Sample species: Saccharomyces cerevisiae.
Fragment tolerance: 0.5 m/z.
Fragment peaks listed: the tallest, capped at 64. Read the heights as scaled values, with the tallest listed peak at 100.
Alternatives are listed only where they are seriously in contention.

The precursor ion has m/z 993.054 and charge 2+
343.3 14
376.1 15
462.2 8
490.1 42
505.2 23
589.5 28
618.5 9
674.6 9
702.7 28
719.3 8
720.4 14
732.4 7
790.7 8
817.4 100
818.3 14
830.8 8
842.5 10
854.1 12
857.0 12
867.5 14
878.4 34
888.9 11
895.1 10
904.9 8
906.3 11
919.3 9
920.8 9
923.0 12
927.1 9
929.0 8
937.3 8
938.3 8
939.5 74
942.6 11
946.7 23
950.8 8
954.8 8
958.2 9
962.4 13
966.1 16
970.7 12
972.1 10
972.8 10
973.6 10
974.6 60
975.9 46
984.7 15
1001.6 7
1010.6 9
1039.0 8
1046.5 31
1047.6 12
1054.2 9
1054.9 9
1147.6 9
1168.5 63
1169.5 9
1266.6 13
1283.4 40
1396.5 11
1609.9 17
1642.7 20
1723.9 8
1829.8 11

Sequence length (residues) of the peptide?
It contains 12 residues.

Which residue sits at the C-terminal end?
Lysine (K)

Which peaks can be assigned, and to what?
376.1 y1 | 505.2 y2 | 618.5 y3 | 732.4 y4 | 1283.4 y8 | 1396.5 y9 | 490.1 b2 | 589.5 b3 | 1609.9 b11 | 1001.6 y6-H3PO4 | 1266.6 y8-NH3 | 462.2 a2

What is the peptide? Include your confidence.
1. (+229.16)-M(+15.99)LVLLAT(+79.97)WNLEK(+229.16)	0.99